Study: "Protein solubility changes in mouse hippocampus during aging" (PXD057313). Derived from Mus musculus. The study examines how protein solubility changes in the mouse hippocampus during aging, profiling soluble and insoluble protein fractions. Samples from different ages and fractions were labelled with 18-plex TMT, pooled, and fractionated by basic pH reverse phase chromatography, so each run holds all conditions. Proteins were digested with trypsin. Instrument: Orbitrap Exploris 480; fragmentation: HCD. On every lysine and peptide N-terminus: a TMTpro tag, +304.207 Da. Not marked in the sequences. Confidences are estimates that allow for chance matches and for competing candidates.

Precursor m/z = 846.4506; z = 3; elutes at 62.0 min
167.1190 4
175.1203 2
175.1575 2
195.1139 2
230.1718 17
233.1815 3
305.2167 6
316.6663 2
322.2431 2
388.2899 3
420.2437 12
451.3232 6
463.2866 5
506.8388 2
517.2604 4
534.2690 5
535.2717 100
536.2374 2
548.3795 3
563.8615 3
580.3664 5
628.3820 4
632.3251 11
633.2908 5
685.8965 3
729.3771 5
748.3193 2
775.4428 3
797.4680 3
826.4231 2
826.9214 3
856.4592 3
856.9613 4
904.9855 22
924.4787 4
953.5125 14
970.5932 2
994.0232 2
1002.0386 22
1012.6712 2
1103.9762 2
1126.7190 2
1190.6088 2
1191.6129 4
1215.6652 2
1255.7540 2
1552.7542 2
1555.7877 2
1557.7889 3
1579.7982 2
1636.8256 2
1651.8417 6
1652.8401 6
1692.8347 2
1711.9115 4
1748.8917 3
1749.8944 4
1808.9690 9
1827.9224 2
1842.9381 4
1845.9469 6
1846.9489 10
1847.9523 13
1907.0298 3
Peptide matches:
#1 DDPPPPEDDENKEK (secure, 99%)
Modifications: only the fixed ones
Formula: C91[13C]21H176N20[15N]6O39
Precursor mass error: +7.3 ppm
Explained intensity: 64%
Organism: Mus musculus
Order not fixed by the main ion series: P6-D8
Ions assigned:
  167.1190 PP-CO internal
  195.1139 PP internal
  305.2167 whole tag
  420.2437 b1
  451.3232 y1
  506.8388 y3(2+)
  517.2604 b2-H2O
  535.2717 b2
  536.2374 PPPED internal
  563.8615 y4(2+)
  580.3664 y2
  628.3820 y5(2+)
  632.3251 b3
  633.2908 PPPPED internal
  685.8965 y6(2+)
  729.3771 b4
  856.4592 y9(2+)
  856.9613 y9(2+) M+1
  904.9855 y10(2+)
  953.5125 y11(2+)
  1002.0386 y12(2+)
  1012.6712 y3
  1126.7190 y4
  1255.7540 y5
  1711.9115 y9
  1808.9690 y10